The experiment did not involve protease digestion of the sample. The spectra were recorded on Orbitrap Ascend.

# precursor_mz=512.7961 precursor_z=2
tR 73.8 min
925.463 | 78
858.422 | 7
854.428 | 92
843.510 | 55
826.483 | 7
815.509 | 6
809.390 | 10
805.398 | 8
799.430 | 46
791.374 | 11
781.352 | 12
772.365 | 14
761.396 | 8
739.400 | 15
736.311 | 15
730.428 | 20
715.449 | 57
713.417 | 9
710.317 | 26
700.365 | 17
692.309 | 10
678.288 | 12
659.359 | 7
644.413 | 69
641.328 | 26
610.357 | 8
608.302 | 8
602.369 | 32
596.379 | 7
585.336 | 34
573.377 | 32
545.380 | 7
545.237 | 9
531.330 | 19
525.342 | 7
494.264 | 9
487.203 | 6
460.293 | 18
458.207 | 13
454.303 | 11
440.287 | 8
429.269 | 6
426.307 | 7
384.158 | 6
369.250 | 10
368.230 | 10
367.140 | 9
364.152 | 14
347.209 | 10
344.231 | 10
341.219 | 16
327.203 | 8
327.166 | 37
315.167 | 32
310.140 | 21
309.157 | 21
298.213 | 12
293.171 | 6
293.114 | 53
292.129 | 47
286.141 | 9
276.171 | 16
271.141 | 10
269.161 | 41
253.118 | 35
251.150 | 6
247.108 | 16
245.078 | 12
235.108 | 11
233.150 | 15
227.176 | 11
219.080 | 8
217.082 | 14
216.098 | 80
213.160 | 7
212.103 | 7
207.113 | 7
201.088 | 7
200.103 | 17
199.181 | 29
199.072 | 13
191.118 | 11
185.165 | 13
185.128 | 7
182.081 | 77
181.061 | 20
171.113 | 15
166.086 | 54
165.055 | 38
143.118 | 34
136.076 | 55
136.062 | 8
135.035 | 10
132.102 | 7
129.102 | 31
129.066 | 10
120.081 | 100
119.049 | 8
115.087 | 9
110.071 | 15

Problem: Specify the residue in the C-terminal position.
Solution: Tyrosine (Y)

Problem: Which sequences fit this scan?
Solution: FKALIAAQY
Conf.: 99%

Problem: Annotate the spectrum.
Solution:
120.08  Imm-F
136.08  Imm-Y
182.08  y1
271.14  AAQ internal
276.17  b2
292.13  y2-H2O
293.11  y2-NH3
298.21  ALI internal
310.14  y2
347.21  b3
364.15  y3-NH3
369.25  ALIA internal
426.31  KALI internal
460.29  b4
545.38  a5
573.38  b5
644.41  b6
715.45  b7
815.51  a8
826.48  b8-NH3
843.51  b8
Likely co-fragmented peptide: VADEELVHL (2+), giving y1 132.10, b2 171.11, y2 269.16, b3 286.14, y3 368.23, y5 610.36, y6 739.40, y7 854.43, y8 925.46